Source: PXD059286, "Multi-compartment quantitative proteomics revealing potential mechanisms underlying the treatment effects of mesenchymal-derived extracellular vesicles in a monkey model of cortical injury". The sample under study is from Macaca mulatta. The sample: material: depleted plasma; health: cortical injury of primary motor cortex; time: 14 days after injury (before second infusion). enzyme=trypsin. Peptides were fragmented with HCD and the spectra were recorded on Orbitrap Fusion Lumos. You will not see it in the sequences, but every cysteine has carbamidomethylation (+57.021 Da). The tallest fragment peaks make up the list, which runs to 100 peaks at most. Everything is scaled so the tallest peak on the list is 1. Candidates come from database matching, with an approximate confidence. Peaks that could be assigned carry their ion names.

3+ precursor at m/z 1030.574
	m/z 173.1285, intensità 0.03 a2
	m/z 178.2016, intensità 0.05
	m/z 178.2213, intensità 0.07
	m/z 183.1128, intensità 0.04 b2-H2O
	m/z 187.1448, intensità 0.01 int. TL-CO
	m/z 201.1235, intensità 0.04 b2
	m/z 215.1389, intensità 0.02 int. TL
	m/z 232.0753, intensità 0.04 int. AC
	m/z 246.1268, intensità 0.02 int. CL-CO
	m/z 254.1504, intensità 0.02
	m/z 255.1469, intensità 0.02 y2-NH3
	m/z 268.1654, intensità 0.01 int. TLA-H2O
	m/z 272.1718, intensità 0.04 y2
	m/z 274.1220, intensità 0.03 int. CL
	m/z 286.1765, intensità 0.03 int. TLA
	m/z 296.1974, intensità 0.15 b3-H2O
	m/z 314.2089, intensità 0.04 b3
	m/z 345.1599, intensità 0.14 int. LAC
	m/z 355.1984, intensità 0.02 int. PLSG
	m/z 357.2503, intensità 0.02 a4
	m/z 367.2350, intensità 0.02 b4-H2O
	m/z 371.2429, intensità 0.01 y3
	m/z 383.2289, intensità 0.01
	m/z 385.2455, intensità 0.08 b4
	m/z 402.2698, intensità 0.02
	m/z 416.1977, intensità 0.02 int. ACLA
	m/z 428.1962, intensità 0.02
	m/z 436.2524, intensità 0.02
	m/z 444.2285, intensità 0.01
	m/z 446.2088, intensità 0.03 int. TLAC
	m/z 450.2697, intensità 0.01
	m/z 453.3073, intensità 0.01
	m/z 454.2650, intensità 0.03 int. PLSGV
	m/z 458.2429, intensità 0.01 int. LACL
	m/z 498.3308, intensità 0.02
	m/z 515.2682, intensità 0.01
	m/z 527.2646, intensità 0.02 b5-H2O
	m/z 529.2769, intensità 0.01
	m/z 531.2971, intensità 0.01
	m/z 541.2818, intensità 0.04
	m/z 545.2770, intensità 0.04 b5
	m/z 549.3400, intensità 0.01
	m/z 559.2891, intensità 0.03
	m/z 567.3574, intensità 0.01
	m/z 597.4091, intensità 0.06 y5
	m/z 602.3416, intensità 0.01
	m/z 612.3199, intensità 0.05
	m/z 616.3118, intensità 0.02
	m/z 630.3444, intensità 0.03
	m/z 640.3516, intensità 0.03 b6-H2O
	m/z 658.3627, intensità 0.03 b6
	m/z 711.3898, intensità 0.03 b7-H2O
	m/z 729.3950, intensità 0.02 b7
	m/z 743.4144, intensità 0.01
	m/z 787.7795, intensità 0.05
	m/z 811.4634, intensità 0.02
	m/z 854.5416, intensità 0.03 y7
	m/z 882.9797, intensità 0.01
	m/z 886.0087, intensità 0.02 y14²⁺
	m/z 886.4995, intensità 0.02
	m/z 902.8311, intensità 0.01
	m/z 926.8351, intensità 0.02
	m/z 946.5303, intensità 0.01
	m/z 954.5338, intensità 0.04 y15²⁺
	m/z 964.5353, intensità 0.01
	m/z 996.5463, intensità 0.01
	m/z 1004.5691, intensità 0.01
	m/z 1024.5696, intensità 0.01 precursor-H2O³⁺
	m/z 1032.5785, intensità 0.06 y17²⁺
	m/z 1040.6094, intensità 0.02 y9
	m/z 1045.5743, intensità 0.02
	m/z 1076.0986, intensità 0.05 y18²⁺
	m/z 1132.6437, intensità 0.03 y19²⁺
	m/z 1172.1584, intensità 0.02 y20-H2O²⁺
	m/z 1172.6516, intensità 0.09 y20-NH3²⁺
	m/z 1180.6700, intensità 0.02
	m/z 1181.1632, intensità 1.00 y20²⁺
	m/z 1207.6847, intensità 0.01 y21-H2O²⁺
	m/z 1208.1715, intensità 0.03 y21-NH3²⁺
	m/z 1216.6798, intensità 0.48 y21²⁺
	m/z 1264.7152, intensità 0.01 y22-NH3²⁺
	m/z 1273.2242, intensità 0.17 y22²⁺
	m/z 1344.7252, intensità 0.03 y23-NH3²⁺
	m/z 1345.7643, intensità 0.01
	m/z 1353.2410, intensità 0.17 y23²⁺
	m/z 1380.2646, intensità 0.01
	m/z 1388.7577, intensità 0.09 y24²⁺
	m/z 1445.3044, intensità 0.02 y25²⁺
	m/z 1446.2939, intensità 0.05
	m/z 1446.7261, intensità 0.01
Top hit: VTLACLAPLSGVHFQLWRGEKELLVPR (almost certain)
Modified residues: only the fixed ones; Monoisotopic mass: 3088.7008 Da; Matched intensity: 82%; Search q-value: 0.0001